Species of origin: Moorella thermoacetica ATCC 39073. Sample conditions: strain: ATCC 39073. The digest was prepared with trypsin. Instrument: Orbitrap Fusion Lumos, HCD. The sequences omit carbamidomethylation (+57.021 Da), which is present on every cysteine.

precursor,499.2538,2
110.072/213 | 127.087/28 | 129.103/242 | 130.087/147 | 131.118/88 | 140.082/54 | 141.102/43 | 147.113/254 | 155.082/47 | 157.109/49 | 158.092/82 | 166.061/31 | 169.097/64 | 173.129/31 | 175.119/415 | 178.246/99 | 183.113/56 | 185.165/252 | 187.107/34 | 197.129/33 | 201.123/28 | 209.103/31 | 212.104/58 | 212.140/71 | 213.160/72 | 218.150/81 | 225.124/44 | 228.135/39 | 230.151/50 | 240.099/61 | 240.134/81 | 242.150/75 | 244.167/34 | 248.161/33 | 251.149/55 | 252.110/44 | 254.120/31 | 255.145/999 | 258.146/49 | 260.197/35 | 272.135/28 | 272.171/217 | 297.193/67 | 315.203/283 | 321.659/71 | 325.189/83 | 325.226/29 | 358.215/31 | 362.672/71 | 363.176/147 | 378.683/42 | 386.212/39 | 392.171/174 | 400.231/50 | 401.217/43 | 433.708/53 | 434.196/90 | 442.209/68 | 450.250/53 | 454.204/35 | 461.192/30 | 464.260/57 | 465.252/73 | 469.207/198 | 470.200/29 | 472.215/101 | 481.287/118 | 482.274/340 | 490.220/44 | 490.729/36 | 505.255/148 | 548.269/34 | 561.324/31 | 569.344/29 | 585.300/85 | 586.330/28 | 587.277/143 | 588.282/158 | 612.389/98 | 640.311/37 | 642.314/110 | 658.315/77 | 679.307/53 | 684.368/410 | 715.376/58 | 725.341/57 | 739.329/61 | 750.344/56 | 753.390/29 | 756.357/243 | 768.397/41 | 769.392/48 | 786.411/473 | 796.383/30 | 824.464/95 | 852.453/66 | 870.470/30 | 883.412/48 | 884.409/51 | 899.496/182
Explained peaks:
m/z 175.119: y1
m/z 392.171: y3
m/z 505.255: y4
m/z 642.314: y5
m/z 321.659: y5++
m/z 756.357: y6
m/z 378.683: y6++
m/z 884.409: y7
m/z 242.150: b2
m/z 157.109: y1-H2O
m/z 158.092: y1-NH3
m/z 739.329: y6-NH3
m/z 434.196: y7-NH3++
m/z 225.124: b2-NH3
m/z 110.072: imm(H)
Peptide: LQNHLGCR
Est. probability: 99%
PTMs: only the fixed ones; Chemical formula: C40H68N16O12S; Monoisotopic mass: 996.4923 Da; Intensity explained: 19%; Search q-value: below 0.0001; Measured neutral mass: 996.493 Da; Order not fixed by the main ion series: G6-C7
Likely interfering peptide: VLAERDPAK, 2+, precursor 499.79. Ions: y1 147.113, b2 213.160, y2 218.150, y3 315.203, b5 569.344, y5 586.330, b6 684.368, y6 715.376, y7 786.411, b8 852.453, y8 899.496